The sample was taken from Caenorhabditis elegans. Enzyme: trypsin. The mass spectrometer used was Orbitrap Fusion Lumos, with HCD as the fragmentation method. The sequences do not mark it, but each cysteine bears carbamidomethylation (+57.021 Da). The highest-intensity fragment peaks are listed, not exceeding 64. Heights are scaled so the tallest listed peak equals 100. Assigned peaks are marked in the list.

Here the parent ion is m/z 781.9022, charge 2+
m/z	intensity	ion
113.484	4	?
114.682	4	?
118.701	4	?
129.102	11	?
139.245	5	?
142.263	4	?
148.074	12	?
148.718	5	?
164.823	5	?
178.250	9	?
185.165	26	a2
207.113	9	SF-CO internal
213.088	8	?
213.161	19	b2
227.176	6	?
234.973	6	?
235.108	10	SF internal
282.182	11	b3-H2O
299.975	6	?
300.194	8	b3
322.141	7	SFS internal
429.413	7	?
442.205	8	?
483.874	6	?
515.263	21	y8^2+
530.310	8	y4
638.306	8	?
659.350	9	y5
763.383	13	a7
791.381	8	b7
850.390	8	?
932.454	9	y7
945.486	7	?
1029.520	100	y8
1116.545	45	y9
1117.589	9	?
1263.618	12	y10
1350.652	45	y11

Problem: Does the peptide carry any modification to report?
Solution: No.

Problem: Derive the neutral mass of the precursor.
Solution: 1561.790 Da, calculated as (m/z − 1.00728) × 2.

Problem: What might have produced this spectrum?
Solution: LVSFSPCLEQVQR
Confidence: high

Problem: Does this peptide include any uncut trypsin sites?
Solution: No.